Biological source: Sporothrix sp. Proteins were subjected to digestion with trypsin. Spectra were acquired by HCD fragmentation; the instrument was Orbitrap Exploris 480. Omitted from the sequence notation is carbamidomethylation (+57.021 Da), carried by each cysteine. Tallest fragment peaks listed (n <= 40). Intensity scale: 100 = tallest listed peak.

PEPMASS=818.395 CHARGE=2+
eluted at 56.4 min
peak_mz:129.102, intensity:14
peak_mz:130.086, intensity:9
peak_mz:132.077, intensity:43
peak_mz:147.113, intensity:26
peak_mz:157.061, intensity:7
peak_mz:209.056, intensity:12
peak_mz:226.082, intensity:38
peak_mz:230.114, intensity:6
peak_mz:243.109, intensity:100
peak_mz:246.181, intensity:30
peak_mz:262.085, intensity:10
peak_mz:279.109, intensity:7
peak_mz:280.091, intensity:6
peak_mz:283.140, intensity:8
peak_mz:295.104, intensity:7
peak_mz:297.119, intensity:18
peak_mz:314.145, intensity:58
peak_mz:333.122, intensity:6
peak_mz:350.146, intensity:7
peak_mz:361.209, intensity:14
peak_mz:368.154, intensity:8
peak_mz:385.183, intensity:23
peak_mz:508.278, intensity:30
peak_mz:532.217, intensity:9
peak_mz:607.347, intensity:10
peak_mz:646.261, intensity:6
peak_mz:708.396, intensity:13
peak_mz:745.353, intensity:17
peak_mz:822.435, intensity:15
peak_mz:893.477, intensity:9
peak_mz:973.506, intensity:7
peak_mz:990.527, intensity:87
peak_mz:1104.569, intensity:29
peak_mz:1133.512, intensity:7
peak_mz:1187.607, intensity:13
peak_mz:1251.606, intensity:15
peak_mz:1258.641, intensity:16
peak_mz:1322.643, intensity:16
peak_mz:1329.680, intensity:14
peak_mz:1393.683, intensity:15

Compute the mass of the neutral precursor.
That works out to 1634.775 Da: (m/z − 1.00728) × 2.

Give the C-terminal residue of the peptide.
Lysine, K.

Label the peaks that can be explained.
147.113	y1 +K
246.181	y2 +V
361.209	y3 +D
508.278	y4 +F
607.347	y5 +V
708.396	y6 +T
822.435	y7 +N
893.477	y8 +A
990.527	y9 +P
1104.569	y10 +N
1251.606	y11 +M(ox)
1322.643	y12 +A
1393.683	y13 +A
243.109	b2 +NQ
314.145	b3 +A
385.183	b4 +A
532.217	b5 +M(ox)
646.261	b6 +N
129.102	y1-H2O
130.086	y1-NH3
973.506	y9-NH3
1187.607	y11-CH4SO
1258.641	y12-CH4SO
1329.680	y13-CH4SO
226.082	b2-NH3
297.119	b3-NH3
368.154	b4-NH3
262.085	int. M(ox)N
283.140	int. NPA
333.122	int. AM(ox)N

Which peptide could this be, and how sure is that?
NQAAM(ox)NPANTVFDVK
Confidence: secure

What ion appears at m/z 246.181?
m/z 246.181 = y2; the last 2 residues (VK), charge 1+.

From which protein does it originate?
Heat shock protein ssb1 (SSB1, A0ABP0D3D5, Sporothrix eucalyptigena), residues 60 to 74; it is shared, with other genes numbering 1.

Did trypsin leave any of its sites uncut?
It has none.

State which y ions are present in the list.
y1, y2, y3, y4, y5, y6, y7, y8, y9, y10, y11, y12 and y13.